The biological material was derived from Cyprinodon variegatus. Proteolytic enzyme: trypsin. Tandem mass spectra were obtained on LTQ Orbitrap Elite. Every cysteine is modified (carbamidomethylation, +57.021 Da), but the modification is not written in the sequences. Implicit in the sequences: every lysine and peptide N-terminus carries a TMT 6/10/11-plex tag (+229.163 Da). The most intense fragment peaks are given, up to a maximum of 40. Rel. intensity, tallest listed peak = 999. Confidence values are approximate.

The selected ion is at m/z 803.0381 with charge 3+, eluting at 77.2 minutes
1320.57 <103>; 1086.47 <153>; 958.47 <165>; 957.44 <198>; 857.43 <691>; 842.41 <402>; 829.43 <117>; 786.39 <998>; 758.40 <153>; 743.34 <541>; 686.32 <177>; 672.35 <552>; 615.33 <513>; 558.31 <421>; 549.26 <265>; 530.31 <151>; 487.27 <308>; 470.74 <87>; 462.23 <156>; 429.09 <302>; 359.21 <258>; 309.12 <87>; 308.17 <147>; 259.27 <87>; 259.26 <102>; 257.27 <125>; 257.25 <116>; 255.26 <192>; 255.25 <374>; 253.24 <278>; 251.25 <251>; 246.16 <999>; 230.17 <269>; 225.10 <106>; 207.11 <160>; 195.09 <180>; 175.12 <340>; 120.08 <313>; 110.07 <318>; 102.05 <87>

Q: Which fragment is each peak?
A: 175.12 (y1 +R), 246.16 (y2 +A), 462.23 (y4 +TD), 549.26 (y5 +S), 686.32 (y6 +H), 743.34 (y7 +G), 842.41 (y8 +V), 957.44 (y9 +D), 1086.47 (y10 +E), 1320.57 (y12 +SF), 359.21 (b1 +E), 487.27 (b2 +Q), 558.31 (b3 +A), 615.33 (b4 +G), 672.35 (b5 +G), 786.39 (b6 +N), 857.43 (b7 +A), 530.31 (a3), 758.40 (a6), 829.43 (a7), 195.09 (internal GH), 225.10 (internal HS), 102.05 (Imm-E), 110.07 (Imm-H), 120.08 (Imm-F), 230.17 (cleaved tag)

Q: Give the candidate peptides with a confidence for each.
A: EQAGGNATESFEDVGHSTDAR
Estimated probability: 99%

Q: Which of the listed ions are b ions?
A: b1, b2, b3, b4, b5, b6 and b7.

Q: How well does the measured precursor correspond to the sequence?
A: theoretical_mz=803.0368; error=+1.6 ppm.